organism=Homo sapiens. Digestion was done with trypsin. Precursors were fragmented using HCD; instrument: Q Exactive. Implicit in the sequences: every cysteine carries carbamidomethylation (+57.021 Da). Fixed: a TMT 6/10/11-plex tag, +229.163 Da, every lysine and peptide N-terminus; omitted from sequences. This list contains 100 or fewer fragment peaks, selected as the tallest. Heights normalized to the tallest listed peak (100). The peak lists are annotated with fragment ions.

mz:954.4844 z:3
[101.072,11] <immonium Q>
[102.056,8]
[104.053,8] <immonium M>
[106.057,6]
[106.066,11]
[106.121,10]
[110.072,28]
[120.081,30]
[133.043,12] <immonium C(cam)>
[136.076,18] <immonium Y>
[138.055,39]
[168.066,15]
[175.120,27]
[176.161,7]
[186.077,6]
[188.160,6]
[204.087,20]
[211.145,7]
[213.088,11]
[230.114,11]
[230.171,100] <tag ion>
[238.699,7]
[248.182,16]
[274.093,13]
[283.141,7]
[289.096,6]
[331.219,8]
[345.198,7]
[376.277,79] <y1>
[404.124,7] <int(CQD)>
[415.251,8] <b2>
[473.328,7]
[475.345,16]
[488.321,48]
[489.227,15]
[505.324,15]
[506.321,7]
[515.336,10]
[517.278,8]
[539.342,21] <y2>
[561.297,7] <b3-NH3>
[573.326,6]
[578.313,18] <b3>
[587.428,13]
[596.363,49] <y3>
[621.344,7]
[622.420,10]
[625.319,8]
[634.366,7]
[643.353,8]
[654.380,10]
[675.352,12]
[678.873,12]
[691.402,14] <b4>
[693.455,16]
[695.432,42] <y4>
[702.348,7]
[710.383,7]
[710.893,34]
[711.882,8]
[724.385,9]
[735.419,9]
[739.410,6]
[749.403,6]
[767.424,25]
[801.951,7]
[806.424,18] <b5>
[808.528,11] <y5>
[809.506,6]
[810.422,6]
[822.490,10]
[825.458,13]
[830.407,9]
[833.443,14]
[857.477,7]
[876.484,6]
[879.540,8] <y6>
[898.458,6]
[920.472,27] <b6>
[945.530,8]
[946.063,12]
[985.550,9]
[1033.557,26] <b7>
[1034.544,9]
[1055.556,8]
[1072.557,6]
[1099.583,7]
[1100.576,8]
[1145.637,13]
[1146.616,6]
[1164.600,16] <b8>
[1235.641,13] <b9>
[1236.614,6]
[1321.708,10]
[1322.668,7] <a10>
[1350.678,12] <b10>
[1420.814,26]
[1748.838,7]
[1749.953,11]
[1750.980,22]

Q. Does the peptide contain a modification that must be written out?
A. No.

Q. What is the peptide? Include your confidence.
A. NAYIDNLMADGTCQDAAIVGYK
Confidence in the match: 99%

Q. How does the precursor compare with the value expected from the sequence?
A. Calc. m/z 954.4786, error +6.0 ppm.

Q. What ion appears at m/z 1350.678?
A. The m/z 1350.678 peak is b10, meaning the first 10 residues (NAYIDNLMAD), charge 1+.

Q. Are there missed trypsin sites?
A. Zero missed sites.

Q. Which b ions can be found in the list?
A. b2, b3, b4, b5, b6, b7, b8, b9 and b10.